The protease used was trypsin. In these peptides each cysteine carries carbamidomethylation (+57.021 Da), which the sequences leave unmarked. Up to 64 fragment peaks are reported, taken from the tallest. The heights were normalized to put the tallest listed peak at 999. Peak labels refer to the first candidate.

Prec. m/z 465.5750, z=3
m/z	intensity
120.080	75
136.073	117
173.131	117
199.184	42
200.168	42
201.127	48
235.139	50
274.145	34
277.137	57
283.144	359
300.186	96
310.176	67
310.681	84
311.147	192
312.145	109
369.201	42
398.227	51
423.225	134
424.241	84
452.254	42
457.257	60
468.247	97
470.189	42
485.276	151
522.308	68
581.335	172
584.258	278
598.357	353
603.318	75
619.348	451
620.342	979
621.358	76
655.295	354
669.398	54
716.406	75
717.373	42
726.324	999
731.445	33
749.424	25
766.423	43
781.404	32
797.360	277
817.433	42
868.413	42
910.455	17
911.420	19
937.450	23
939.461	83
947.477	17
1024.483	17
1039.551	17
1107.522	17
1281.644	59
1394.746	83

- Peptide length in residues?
  A total of 13 residues.

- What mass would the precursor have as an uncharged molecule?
  1393.703 Da, calculated as (m/z − 1.00728) × 3.

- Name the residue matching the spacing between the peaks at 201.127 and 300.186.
  For a gap of 99.059, the match is valine (V), with residue mass 99.068.

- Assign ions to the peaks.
  310.176 → y2 +YK
584.258 → y4 +NC
655.295 → y5 +A
726.324 → y6 +A
797.360 → y7 +A
910.455 → y8 +L
1024.483 → y9 +N
201.127 → b2 +SL
300.186 → b3 +V
485.276 → b5 +AN
598.357 → b6 +L
669.398 → b7 +A
468.247 → b5-NH3
581.335 → b6-NH3
173.131 → a2

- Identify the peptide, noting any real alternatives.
  SLVANLAAANCYK
Probability correct: 0.99

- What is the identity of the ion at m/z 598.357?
  The peak at m/z 598.357 is b6: the first 6 residues (SLVANL), charge 1+.

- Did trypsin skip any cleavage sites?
  None.

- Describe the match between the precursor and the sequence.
  Expected m/z 465.5747; deviation +0.6 ppm.

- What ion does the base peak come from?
  The peak at m/z 726.324 is assigned to y6, which represents the last 6 residues (AANCYK), charge 1+.